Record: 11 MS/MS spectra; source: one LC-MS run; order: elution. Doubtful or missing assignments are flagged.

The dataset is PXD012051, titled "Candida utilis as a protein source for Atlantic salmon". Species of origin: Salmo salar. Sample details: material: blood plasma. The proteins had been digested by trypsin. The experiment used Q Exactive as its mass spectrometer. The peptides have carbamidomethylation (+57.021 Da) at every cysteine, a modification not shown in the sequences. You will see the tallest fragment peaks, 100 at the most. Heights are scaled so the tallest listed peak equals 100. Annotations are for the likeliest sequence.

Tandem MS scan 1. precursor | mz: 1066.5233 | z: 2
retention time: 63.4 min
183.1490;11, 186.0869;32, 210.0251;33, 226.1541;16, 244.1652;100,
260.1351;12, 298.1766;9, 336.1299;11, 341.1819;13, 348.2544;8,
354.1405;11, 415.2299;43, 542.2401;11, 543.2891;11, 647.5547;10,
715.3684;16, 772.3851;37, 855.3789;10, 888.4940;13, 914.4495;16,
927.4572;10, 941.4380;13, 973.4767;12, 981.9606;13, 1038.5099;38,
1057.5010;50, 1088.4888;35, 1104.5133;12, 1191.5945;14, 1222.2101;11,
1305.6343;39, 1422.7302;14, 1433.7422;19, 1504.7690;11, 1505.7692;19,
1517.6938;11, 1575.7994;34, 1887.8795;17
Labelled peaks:
y2 +PK: 244.17
y4 +GN: 415.23
y5 +Q: 543.29
y8 +EEL: 914.45
y11 +DYI: 1305.63
y12 +K: 1433.74
y13 +A: 1504.77
y14 +A: 1575.80
y18^2: 973.48
y2-H2O: 226.15
y3-NH3: 341.18
b4-H2O: 354.14
parent-H2O^2: 1057.50
int GQ: 186.09
y13 M+1: 1505.77
First choice: GEGQGQAAKDYIEELQGNPK [0.90]
PTMs: none
Monoisotopic mass: 2131.0182 Da
Protein match: Apolipoprotein A-II (apoa2, A0A1S3N7Q2)
Species: Salmo salar
Termini: one end was not made by the enzyme
Order not fixed by the main ion series: G1-E2, G3-Q6, D10-I12, E13-L15, G17-N18, P19-K20

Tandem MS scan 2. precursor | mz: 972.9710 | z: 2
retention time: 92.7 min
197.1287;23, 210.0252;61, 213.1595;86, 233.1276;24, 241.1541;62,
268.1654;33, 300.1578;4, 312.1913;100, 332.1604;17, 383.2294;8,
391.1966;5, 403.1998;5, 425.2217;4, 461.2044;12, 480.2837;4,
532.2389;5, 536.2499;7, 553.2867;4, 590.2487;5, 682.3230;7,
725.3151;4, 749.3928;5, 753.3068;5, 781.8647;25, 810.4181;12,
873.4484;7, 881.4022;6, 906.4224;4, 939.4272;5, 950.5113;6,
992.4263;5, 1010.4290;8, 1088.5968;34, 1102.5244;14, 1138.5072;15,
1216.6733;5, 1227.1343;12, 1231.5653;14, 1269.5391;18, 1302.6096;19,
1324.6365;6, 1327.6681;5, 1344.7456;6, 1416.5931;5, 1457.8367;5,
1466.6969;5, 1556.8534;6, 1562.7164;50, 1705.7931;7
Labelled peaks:
y3 +MFK: 425.22
y5 +EQ: 682.32
y6 +K: 810.42
y8 +EY: 1102.52
y9 +E: 1231.57
y10 +A: 1302.61
y12 +PY: 1562.72
y12^2: 781.86
b2 +[Delta:H(2)C(2)]-TL: 241.15
b3 +A: 312.19
b4 +A: 383.23
b5 +P: 480.28
y4-NH3: 536.25
a2: 213.16
int APY: 332.16
int AAPY: 403.20
int PYAE: 461.20
int PYAEE: 590.25
int PYAEEY: 753.31
First choice: [Delta:H(2)C(2)]-TLAAPYAEEYKEQMFK [0.85]
PTMs: an acetaldehyde adduct on the N-terminus
Monoisotopic mass: 1943.9339 Da
Order not fixed by the main ion series: T1-L2, E9-Y10, E12-Q13, M14-K16

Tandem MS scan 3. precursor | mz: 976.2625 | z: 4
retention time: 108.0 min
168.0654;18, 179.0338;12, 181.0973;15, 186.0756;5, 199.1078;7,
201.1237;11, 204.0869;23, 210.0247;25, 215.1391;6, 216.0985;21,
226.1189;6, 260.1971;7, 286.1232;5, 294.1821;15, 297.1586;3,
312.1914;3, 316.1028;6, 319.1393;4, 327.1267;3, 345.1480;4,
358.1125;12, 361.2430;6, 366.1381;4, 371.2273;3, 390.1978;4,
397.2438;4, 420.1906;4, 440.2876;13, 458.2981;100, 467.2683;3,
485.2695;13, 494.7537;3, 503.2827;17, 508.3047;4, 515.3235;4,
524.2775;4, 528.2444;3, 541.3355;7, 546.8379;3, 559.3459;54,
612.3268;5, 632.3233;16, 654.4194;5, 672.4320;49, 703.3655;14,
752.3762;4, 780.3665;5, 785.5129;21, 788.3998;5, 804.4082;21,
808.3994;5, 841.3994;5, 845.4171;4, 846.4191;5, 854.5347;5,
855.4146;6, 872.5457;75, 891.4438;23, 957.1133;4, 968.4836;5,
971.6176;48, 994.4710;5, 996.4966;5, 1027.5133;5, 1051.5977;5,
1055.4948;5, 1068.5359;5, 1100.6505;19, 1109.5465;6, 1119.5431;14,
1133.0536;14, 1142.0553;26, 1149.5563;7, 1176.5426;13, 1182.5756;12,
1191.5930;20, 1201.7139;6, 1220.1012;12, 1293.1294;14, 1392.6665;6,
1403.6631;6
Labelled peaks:
y2 +LK: 260.20
y3 +T: 361.24
y4 +P: 458.30
y5 +T: 559.35
y6 +L: 672.43
y7 +I: 785.51
y8 +S: 872.55
y9 +V: 971.62
y10 +E: 1100.65
y11 +T: 1201.71
b4: 390.20
b5 +I: 503.28
b6 +E: 632.32
b7 +A: 703.37
b8 +T: 804.41
b9 +S: 891.44
b10^2 +P: 494.75
b11 +M: 1119.54
b12 +G: 1176.54
b15^2 +LN[Deamidated]V: 752.38
b22^2: 1142.06
b23^2 +V: 1191.59
b24^2 +G: 1220.10
y4-H2O: 440.29
y5-H2O: 541.34
y6-H2O: 654.42
y8-H2O: 854.53
b5-H2O: 485.27
b22-H2O^2: 1133.05
b23-H2O^2: 1182.58
b27-NH3^2: 1392.67
int TP-H2O: 181.10
int TP: 199.11
int SI: 201.12
int LT: 215.14
int NT: 216.10
int PMG: 286.12
int LTP-H2O: 294.18
int LTP: 312.19
int GFN: 319.14
int KIE: 371.23
int GFNT: 420.19
First choice: SSSKIEATSPMGLN[Deamidated]VNLEHTGQVGFNTEVSILTPTLK as its M+1 isotope [0.50] or SSSKIEATSPMGLNVN[Deamidated]LEHTGQVGFNTEVSILTPTLK as its M+1 isotope [0.25] or SSSKIEATSPMGLNVNLEHTGQVGFNTEVSILTPTLK as its M+2 isotope [0.10]
The extra dalton could be deamidation or an isotope peak.
Protein match: Apolipoprotein B-100 isoform X1 (apobb.1, A0A1S3M8X5)
Species: Salmo salar

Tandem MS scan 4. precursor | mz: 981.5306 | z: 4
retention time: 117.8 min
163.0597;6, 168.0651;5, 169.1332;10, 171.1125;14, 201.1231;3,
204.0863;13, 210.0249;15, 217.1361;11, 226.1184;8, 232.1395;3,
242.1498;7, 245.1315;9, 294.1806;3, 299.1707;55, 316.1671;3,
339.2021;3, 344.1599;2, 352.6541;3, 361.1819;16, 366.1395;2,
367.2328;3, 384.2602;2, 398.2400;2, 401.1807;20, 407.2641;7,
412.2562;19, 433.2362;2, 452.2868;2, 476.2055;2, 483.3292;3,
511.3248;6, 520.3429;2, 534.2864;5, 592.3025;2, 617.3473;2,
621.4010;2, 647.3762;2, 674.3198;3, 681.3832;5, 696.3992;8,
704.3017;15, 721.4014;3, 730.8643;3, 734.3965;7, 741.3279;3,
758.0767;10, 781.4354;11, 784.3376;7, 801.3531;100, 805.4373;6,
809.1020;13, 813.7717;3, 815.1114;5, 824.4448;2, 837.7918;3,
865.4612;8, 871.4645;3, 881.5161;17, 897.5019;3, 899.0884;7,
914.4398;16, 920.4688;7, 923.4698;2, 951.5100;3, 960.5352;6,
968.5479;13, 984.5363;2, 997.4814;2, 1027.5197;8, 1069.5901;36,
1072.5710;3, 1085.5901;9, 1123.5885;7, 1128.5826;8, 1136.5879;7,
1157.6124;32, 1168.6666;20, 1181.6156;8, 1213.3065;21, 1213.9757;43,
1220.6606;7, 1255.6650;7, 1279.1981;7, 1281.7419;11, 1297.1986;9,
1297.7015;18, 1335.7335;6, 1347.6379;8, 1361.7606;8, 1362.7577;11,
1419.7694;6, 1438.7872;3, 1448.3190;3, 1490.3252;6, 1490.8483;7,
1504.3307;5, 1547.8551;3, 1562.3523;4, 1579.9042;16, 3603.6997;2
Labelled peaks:
y2 +GR: 232.14
y3 +E: 361.18
y4 +D: 476.21
y6 +PM: 704.30
y6^2: 352.65
y7 +P: 801.35
y7^2: 401.18
y8 +I: 914.44
y9 +L: 1027.52
y34^3: 1213.31
b2 +LG: 171.11
b5 +IPA: 452.29
b26^2: 1361.76
b29^2 +ATL: 1504.33
y24-H2O^2: 1297.20
b15-H2O: 1547.86
b28-H2O^2: 1438.79
int GIPA: 339.20
y24-H2O^2 M+1: 1297.70
First choice: LGIPAPQGSTQLFRVSNRILTVTSGQATLIPPMDEGR as its M+2 isotope [0.90]
PTMs: none
Monoisotopic mass: 3920.0942 Da
Protein match: Apolipoprotein B-100 (LOC106571178, A0A1S3M854)
Species: Salmo salar
Order not fixed by the main ion series: L1-G2, P4-A5, P6-Q26, A27-T28, P32-M33, G36-R37

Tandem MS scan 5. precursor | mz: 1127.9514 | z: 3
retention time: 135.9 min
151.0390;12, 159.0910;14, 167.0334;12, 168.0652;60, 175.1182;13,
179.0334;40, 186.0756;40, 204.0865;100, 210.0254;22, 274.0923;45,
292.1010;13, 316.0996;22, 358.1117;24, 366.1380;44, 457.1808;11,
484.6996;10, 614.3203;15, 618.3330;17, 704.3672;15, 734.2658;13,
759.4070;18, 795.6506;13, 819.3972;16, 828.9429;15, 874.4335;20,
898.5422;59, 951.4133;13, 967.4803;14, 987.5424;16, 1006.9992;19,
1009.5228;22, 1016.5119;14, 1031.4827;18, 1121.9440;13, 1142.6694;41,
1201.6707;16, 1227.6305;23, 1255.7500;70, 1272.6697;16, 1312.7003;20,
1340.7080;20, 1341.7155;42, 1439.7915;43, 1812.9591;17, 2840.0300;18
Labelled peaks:
y8: 898.54
y10 +ML: 1142.67
y11 +L: 1255.75
b5: 618.33
b8 +PFF: 1009.52
b10 +FA: 1227.63
b10^2: 614.32
b11 +I: 1340.71
b12 +V: 1439.79
b11 M+1: 1341.72
First choice: FTVNRPFFFAIVEGNSNAILMLGKIRNPTL as its M+2 isotope [0.55] or FTVNRPFFFAIVEGN[Deamidated]SNAILMLGKIRNPTL as its M+1 isotope [0.20] or FTVNRPFFFAIVEGNSN[Deamidated]AILMLGKIRNPTL as its M+1 isotope [0.15]
The extra dalton could be deamidation or an isotope peak.
Protein match: Angiotensinogen (ANGT, B5X4A7)
Species: Salmo salar

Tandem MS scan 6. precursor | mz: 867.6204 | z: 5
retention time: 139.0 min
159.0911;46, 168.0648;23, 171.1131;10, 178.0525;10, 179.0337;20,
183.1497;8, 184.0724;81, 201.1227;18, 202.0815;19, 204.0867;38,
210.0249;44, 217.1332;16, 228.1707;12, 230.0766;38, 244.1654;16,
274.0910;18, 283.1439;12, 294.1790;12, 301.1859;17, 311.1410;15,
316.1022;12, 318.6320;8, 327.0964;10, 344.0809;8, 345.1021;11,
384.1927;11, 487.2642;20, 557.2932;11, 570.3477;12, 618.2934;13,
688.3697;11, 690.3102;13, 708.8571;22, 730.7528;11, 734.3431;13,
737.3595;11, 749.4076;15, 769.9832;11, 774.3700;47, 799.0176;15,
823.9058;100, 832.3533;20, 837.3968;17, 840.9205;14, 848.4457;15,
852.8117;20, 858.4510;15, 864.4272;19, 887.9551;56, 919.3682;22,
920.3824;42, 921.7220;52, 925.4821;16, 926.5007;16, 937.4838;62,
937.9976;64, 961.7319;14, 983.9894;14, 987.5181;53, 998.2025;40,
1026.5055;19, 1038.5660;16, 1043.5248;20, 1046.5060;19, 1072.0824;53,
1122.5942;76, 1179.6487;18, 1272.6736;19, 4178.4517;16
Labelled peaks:
y10: 1046.51
y14^2: 708.86
y15^2 +M: 774.37
y16^2 +V: 823.91
y17^2 +K: 887.96
y18^2 +V: 937.48
y21^2 +GLV: 1072.08
y22^2 +T: 1122.59
y24^3 +WL: 848.45
y29^3: 1043.52
b2 +ND: 230.08
b3 +D: 345.10
b3-H2O: 327.10
a2: 202.08
immonium W: 159.09
First choice: NDDGSYGAWTHHPTSYWLTGLVVKVMSLVAERENAGGGEK as its M+2 isotope [0.90]
PTMs: none
Monoisotopic mass: 4331.0706 Da
Protein match: Complement C4 (LOC106573398, A0ABM3EVL7)
Species: Salmo salar
Order not fixed by the main ion series: N1-D2, G4-H11, H12-Y16, W17-L18, G20-V22, S27-A30, E31-K40

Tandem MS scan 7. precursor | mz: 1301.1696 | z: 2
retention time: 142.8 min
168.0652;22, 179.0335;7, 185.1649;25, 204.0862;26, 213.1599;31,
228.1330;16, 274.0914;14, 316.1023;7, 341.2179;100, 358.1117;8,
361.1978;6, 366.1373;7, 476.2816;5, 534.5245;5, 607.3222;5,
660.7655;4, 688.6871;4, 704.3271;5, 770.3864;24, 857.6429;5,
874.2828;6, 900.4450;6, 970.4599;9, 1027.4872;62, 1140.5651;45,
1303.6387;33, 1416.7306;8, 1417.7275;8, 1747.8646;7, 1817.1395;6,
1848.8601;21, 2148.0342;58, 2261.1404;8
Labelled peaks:
y4: 476.28
y5 +M: 607.32
y6 +Y: 770.39
y8 +AE: 970.46
y9 +G: 1027.49
y10 +L: 1140.57
y11 +Y: 1303.64
y12 +L: 1416.73
y16: 1848.86
y19 +PTT: 2148.03
y20 +L: 2261.14
b2 +LV: 213.16
b3 +Q: 341.22
a2: 185.16
int VQ: 228.13
y12 M+1: 1417.73
First choice: LVQLPTTTD[Dehydrated]SFLYLGAEYMSTIR [0.60] or LVQLPTTT[Dehydrated]DSFLYLGAEYMSTIR [0.15] or LVQLPTTTDS[Dehydrated]FLYLGAEYMSTIR [0.10]
Localization is not certain.

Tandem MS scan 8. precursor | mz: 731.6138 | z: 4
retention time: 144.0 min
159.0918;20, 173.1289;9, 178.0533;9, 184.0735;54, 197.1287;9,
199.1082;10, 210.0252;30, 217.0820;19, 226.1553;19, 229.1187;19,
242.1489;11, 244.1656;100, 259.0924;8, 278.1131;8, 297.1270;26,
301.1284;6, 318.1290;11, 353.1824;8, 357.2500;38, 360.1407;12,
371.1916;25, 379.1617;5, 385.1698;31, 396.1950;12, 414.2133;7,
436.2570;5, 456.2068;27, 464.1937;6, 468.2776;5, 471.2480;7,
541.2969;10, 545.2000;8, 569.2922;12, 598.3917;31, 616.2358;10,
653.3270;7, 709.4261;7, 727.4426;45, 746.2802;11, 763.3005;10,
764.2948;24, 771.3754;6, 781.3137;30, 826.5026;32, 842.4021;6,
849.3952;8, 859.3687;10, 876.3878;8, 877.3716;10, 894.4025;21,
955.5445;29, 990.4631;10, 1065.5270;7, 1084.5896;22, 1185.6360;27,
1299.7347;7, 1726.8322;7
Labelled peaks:
y2 +PK: 244.17
y3 +L: 357.25
y5 +LQ: 598.39
y7 +VE: 826.50
y8 +E: 955.54
y9 +E: 1084.59
y10 +T: 1185.64
b2 +TD: 217.08
b3 +T: 318.13
b6 +YNW: 781.31
b7 +L: 894.40
y2-H2O: 226.16
y4-NH3: 468.28
y6-H2O: 709.43
b6-H2O: 763.30
b6-NH3: 764.29
b7-H2O: 876.39
b7-NH3: 877.37
b8-NH3: 990.46
int PT: 199.11
int EV: 229.12
int LQ: 242.15
int EE: 259.09
int YN: 278.11
int NW: 301.13
int ELQ-H2O: 353.18
int TEE: 360.14
int ELQ: 371.19
int TYN: 379.16
int PTGE: 385.17
int NWL: 414.21
int PTGEA: 456.21
int YNW: 464.19
int EVEL: 471.25
int PTGEAL: 569.29
immonium W: 159.09
First choice: TDTYNWLLCPTGEALTEEVELQLPK as its M+3 isotope [0.99]
PTMs: only the fixed ones
Monoisotopic mass: 2919.4212 Da
Order not fixed by the main ion series: T1-D2, Y4-W6, L8-L15, V19-E20, L21-Q22, P24-K25

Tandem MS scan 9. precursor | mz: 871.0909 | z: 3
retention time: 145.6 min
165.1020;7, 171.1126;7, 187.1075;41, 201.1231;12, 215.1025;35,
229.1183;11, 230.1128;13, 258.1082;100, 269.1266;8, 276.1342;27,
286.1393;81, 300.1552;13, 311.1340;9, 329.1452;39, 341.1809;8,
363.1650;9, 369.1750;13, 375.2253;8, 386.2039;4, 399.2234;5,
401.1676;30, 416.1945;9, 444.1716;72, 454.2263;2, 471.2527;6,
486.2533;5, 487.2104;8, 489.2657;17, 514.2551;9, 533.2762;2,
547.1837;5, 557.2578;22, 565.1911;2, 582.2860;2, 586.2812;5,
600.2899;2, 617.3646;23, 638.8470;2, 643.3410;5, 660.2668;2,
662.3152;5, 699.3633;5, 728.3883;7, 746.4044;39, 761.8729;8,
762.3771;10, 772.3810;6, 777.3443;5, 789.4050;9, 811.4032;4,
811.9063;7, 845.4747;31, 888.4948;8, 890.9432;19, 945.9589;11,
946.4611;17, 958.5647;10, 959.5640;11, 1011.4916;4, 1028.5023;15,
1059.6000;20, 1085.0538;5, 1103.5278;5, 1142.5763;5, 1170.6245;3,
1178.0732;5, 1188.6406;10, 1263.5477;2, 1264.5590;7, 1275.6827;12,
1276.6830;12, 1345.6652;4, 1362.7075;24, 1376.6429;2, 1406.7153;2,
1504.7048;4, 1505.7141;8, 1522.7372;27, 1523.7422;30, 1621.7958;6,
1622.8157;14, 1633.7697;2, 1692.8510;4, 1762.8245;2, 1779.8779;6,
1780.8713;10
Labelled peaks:
y3 +DLK: 375.23
y4 +N: 489.27
y5 +K: 617.36
y6 +E: 746.40
y7 +V: 845.47
y8 +L: 958.56
y9 +T: 1059.60
y10 +E: 1188.64
y11 +S: 1275.68
y12 +S: 1362.71
y13 +C: 1522.74
y13^2: 761.87
y14 +V: 1621.80
y14^2: 811.40
y15 +A: 1692.85
y16 +S: 1779.88
b2 +[Carbamyl]-DV: 258.11
b3 +A: 329.15
b4 +D: 444.17
b5 +L: 557.26
y4-H2O: 471.25
y6-H2O: 728.39
y10-H2O: 1170.62
y12-NH3: 1345.67
y13-H2O: 1504.70
y13-NH3: 1505.71
y16-NH3: 1762.82
y17-NH3^2: 945.96
b3-H2O: 311.13
a2: 230.11
int VA: 171.11
int DL-CO: 201.12
int DL: 229.12
int FQ: 276.13
int VAD: 286.14
int ADL: 300.16
int FQS: 363.17
int QSAV: 386.20
int VADL: 399.22
int EKND: 487.21
y13^2 M+1: 762.38
y14^2 M+1: 811.91
y17-NH3^2 M+1: 946.46
y8 M+1: 959.56
y11 M+1: 1276.68
y13 M+1: 1523.74
y16 M+1: 1780.87
First choice: [Carbamyl]-DVADLFQSAVCSSETLVEKNDLK [0.85]
PTMs: carbamylation on the N-terminus
Monoisotopic mass: 2610.2483 Da
Order not fixed by the main ion series: D1-V2, F6-Q7, D21-K23

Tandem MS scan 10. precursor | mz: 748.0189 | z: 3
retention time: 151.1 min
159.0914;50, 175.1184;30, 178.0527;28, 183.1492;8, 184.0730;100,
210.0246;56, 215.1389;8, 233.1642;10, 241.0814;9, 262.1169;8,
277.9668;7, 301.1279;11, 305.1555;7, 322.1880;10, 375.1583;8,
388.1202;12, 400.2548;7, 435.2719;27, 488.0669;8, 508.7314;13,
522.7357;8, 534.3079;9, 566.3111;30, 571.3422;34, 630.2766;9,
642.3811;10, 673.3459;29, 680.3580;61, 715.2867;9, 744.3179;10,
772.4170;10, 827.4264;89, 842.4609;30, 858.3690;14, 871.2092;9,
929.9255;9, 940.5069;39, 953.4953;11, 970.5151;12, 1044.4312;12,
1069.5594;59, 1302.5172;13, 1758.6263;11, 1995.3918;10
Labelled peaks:
y1 +R: 175.12
y2 +F: 322.19
y3 +L: 435.27
y4 +M: 566.31
y5 +N: 680.36
y6 +F: 827.43
y7 +L: 940.51
y8 +E: 1069.56
b5: 630.28
b6 +N: 744.32
b7 +N: 858.37
b8^2 +W: 522.74
b10 +EE: 1302.52
y2-NH3: 305.16
int FN: 262.12
int YH: 301.13
immonium W: 159.09
First choice: TDIYHNNWEELFNMLFR [0.98]
PTMs: none
Monoisotopic mass: 2241.0313 Da
Protein match: Vitronectin (LOC106581031, A0A1S3NSE7)
Species: Salmo salar
Termini: one end was not made by the enzyme
Order not fixed by the main ion series: T1-H5

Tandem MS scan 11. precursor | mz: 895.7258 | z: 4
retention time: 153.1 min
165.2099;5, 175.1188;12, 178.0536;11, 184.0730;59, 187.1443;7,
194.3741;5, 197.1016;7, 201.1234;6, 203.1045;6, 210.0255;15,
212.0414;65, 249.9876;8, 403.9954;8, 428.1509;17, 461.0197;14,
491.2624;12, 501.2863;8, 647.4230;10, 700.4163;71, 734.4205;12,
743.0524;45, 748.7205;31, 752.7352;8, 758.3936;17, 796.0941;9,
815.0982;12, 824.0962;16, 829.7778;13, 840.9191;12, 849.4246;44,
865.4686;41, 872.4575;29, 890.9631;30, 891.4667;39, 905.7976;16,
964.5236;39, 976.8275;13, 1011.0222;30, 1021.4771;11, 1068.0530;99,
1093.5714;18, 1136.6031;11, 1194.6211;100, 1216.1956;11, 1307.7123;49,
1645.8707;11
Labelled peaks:
y1 +R: 175.12
y6: 734.42
y7 +M: 865.47
y8 +V: 964.52
y9 +E: 1093.57
y10 +T: 1194.62
y11 +L: 1307.71
b7: 849.42
b14^2: 840.92
b17^2 +VIQ: 1011.02
b18^2 +N: 1068.05
b19^2 +H: 1136.60
b22^3 +LTE: 872.46
y15-H2O^2: 891.47
b2-NH3: 197.10
parent-H2O^4: 890.96
First choice: GRIPFYDQYGVIRDVIQNHLTEVMTLLTMR as its M+1 isotope [0.90]
PTMs: none
Monoisotopic mass: 3577.8538 Da
Protein match: GDH/6PGL endoplasmic bifunctional protein (LOC106582765, A0A1S3P282)
Species: Salmo salar
Order not fixed by the main ion series: G1-D7, Q8-D14, V15-Q17, T25-M29